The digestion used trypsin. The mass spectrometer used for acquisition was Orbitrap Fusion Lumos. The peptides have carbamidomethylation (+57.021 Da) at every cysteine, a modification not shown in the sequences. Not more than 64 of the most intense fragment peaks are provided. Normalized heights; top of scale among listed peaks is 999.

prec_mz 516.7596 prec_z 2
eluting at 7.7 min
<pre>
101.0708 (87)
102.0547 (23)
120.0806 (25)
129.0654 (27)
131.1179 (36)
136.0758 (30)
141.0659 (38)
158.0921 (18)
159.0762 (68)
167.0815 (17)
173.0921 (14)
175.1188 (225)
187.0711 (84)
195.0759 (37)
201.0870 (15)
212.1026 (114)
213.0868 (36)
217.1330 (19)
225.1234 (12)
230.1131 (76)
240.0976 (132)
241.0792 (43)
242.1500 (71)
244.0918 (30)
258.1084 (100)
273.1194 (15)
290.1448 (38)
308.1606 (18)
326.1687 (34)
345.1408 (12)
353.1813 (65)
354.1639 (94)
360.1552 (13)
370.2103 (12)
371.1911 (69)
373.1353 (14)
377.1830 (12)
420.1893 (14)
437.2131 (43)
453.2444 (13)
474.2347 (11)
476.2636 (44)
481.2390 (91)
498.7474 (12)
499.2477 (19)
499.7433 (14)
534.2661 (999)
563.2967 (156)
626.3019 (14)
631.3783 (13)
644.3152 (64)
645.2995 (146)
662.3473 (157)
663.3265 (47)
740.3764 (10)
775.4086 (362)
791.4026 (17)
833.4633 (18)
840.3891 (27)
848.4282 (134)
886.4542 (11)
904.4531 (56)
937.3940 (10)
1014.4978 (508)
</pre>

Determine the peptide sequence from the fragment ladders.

At charge 2+, a precursor m/z of 516.7596 gives a neutral mass of 1031.505 Da.

In the y series, reading runs from the C-terminus and begins at water plus a proton (19.018):
y1 175.1188: +156.1010 = R
y2 290.1448: +115.0260 = D
y3 437.2131: +147.0683 = F
y4 534.2661: +97.0530 = P
y6 775.4086: +241.1425 = a gap, perhaps L/I + Q
y7 904.4531: +129.0445 = E
From the final y ion to the full peptide (MH+): 128.06 = Q

From the N-terminus, the b series, with one proton (1.007) as its origin:
b2 258.1084: +257.1011 = a gap, perhaps A + W, or C(+57.02) + P, or E + Q
b3 371.1911: +113.0827 = L/I
b4 499.2477: +128.0566 = Q

Peptide: QELQPFDR | calculated mass: 1031.504 Da. These steps cannot tell L from I.

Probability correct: 99%
Annotated peaks:
| m/z | ion |
|---|---|
| 534.2661 | y4 |
| 775.4086 | y6 |
| 175.1188 | y1 |
| 645.2995 | y5-NH3 |
| 240.0976 | b2-H2O |
| 258.1084 | b2 |
| 354.1639 | b3-NH3 |
| 481.2390 | b4-H2O |
| 101.0708 | a1 |
| 230.1131 | a2 |
| 242.1500 | LQ internal |
| 371.1911 | b3 |
| 353.1813 | b3-H2O |
| 644.3152 | y5-H2O |
| 904.4531 | y7 |
| 437.2131 | y3 |
| 241.0792 | b2-NH3 |
| 290.1448 | y2 |
| 840.3891 | b7-H2O |
| 120.0806 | imm(F) |
| 102.0547 | imm(E) |
| 499.2477 | b4 |
| 158.0921 | y1-NH3 |
| 273.1194 | y2-NH3 |
| 420.1893 | y3-NH3 |
| 360.1552 | PFD internal |